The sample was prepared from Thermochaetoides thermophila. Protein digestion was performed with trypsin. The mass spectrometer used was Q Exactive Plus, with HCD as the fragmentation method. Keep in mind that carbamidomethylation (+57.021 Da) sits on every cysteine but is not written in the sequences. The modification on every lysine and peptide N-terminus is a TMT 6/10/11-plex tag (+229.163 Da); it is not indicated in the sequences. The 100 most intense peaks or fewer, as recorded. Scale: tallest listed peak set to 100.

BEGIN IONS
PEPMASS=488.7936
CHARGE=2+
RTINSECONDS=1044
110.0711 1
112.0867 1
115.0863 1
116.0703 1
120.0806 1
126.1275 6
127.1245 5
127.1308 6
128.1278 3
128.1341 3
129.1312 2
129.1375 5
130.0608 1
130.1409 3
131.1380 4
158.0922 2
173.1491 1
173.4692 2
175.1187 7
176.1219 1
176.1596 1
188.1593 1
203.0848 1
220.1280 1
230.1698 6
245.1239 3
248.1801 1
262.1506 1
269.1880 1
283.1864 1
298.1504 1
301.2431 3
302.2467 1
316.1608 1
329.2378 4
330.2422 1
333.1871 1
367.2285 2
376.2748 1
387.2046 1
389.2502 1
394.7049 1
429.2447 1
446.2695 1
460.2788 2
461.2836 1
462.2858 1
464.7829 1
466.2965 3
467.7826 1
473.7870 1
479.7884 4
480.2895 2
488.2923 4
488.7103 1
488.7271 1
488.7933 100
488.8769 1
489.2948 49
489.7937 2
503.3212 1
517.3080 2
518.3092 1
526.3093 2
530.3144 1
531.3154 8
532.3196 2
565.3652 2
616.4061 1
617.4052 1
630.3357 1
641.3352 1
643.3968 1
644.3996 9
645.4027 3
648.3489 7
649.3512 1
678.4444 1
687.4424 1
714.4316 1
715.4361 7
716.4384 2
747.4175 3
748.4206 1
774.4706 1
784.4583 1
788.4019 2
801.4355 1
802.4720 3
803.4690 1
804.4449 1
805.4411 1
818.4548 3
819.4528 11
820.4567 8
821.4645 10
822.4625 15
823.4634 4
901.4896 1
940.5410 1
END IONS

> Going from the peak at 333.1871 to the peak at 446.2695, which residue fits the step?
The gap equals 113.0824 and corresponds to leucine or isoleucine (L/I), which has a residue mass of 113.0841.

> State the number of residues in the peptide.
The peptide has 7 residues.

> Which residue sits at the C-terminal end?
R (arginine).

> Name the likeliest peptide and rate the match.
VMALASR (prob. 0.99)

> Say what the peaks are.
- R-NH3 immonium, 112.0867
- reporter ion, 126.1275
- reporter ion, 127.1245
- reporter ion, 127.1308
- reporter ion, 128.1278
- reporter ion, 128.1341
- reporter ion, 129.1312
- reporter ion, 129.1375
- reporter ion, 130.1409
- reporter ion, 131.1380
- y1-NH3, 158.0922
- y1, 175.1187
- y1 13C, 176.1219
- internal MA, 203.0848
- whole tag, 230.1698
- y2-NH3, 245.1239
- y2, 262.1506
- a1, 301.2431
- a1 13C, 302.2467
- y3-NH3, 316.1608
- b1, 329.2378
- b1 13C, 330.2422
- y3, 333.1871
- internal MALA, 387.2046
- y4-NH3, 429.2447
- y4, 446.2695
- b2, 460.2788
- b2 13C, 461.2836
- b2 13C2, 462.2858
- parent-H2O²⁺, 479.7884
- parent-H2O²⁺ 13C, 480.2895
- parent²⁺, 488.7933
- parent²⁺ 13C, 489.2948
- parent²⁺ 13C2, 489.7937
- a3, 503.3212
- y5, 517.3080
- y5 13C, 518.3092
- b3, 531.3154
- b3 13C, 532.3196
- a4, 616.4061
- a4 13C, 617.4052
- y6-H2O, 630.3357
- b4, 644.3996
- b4 13C, 645.4027
- y6, 648.3489
- y6 13C, 649.3512
- a5, 687.4424
- b5, 715.4361
- b5 13C, 716.4384
- a6, 774.4706
- b6-H2O, 784.4583
- b6, 802.4720
- b6 13C, 803.4690

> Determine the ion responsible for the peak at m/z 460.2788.
The signal at m/z 460.2788 is annotated b2: the first 2 residues (VM), charge 1+.